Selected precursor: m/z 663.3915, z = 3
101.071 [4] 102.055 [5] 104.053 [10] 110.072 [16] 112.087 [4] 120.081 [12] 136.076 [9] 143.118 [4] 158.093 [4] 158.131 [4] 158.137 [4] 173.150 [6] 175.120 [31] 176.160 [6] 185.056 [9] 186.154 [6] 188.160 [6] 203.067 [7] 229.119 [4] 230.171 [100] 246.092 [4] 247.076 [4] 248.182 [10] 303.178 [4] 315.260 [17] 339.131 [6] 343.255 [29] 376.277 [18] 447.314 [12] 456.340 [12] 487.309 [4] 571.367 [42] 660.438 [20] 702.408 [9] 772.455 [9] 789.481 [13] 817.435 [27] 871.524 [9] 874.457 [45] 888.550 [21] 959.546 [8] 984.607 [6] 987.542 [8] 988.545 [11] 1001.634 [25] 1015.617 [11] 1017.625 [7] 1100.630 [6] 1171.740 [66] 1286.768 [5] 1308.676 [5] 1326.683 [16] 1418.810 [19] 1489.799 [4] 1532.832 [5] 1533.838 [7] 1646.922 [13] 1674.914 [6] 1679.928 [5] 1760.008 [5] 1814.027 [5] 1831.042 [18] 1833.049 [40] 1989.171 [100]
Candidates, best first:
1. (tmt)-LLDMDGIIVEK(tmt)QR (prob. 99%)
PTMs: a TMT 6/10/11-plex tag on the N-terminus and a TMT 6/10/11-plex tag on K11
Formula: C82[13C]8H156N20[15N]2O25S
Calculated monoisotopic mass: 1987.1542 Da
Backbone bonds with an ion: 12 of 12
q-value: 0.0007
Protein match: Eukaryotic translation initiation factor 3 subunit A (EIF3A, Q14152)
Location: 341-353
Measured neutral mass: 1987.153 Da
What each peak is: y1+ 175.120, y2+ 303.178, y3+ 660.438, y4+ 789.481, y5+ 888.550, y6+ 1001.634, y8+ 1171.740, y9+ 1286.768, y11+ 1532.832, b1+ 343.255, b2+ 456.340, b3+ 571.367, b4+ 702.408, b5+ 817.435, b6+ 874.457, b7+ 987.542, b8+ 1100.630, y1-NH3+ 158.093, y4-NH3+ 772.455, y5-NH3+ 871.524, y6-NH3+ 984.607, a1+ 315.260, a7+ 959.546, internal LD 229.119, internal DM 247.076, internal EK(tmt) 487.309, imm Q 101.071, imm E 102.055, imm M 104.053, imm R-NH3 112.087, tag ion 230.171, y11+ 13C 1533.838

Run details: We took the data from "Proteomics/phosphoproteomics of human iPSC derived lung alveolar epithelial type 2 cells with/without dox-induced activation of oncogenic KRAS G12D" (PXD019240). Sample from Homo sapiens. Experimental condition: strain: iPSC line with NKX2-1 GFP and SFTPC tdTomato reporters; material: iPSC-derived alveolar epithelial type 2 cells; genotype: doxycycline-inducible KRAS G12D in AAVS1; extract: whole proteome; tmt mix: doxycycline vs vehicle. Cleaved with trypsin. Instrument used: Q Exactive HF-X. Note that fragments of known charge are reported as if singly charged.